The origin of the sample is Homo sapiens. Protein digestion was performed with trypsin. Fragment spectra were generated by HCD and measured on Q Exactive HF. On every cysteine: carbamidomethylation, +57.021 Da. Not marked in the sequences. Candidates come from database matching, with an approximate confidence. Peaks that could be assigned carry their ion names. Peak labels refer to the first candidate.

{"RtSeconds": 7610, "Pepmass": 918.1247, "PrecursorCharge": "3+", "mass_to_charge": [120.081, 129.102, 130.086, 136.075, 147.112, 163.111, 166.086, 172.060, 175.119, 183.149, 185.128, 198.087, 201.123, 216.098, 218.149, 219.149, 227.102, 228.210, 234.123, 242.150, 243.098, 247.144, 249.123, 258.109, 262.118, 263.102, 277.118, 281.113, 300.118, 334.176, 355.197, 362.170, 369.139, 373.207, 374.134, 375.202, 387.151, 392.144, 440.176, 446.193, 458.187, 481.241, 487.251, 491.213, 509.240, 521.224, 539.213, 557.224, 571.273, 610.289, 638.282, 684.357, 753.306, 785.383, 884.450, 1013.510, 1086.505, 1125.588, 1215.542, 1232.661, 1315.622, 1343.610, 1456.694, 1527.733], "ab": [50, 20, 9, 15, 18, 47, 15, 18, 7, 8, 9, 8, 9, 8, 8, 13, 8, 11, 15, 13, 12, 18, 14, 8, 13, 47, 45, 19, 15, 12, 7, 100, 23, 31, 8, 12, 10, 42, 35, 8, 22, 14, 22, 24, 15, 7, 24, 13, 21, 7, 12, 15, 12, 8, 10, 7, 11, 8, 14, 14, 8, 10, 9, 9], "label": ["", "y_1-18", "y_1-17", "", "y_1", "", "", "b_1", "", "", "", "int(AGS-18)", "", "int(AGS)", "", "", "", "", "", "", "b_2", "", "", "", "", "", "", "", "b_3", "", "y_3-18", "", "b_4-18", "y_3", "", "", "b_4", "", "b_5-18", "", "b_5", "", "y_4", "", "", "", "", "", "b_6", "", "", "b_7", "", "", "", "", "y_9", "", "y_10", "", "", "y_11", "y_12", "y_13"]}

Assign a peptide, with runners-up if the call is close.
(ac)-EAGSALLALQQTALQEDQENINPEK (confidence 90%)

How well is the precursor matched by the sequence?
The calculated value is m/z 918.1260, and the resulting error is -1.5 ppm.